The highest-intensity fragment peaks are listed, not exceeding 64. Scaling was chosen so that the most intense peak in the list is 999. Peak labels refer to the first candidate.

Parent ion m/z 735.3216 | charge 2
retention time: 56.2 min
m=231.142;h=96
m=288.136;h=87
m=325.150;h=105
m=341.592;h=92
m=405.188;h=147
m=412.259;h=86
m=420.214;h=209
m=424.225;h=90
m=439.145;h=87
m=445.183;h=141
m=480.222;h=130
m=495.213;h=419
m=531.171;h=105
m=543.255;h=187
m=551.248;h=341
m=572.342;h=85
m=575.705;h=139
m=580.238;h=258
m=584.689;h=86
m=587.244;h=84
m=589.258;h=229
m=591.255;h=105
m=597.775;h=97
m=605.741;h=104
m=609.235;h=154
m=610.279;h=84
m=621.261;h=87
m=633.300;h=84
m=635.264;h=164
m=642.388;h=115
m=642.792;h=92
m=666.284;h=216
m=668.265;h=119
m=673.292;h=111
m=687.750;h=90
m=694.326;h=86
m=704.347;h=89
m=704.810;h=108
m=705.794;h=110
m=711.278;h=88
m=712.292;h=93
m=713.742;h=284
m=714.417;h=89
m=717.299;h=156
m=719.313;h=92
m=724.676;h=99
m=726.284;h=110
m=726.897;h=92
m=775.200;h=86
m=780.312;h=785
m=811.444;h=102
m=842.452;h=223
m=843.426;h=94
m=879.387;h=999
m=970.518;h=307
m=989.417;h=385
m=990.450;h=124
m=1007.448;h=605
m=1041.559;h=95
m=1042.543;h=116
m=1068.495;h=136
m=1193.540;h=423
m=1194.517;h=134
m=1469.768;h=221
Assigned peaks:
y4: 420.214
y5: 551.248
y6: 666.284
y7: 780.312
y8: 879.387
y9: 1007.448
y10: 1193.540
b4: 591.255
y9-H2O: 989.417
y9-H2O++: 495.213
b3-H2O: 445.183
b5-NH3: 673.292
internal EWQV: 543.255
Call: FEWQVNDMSDAK
Match probability: 0.99
Mods: none; Chemical formula: C64H92N16O22S; Theoretical neutral mass: 1468.6293 Da; Precursor error: -0.4 ppm; Bonds covered: 7 of 11; Measured neutral mass: 1468.629 Da; Order not shown by the fragments: F1-E2, S9-K12

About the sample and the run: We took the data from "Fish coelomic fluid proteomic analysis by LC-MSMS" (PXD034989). Proteins were subjected to digestion with trypsin. Spectra from timsTOF Pro.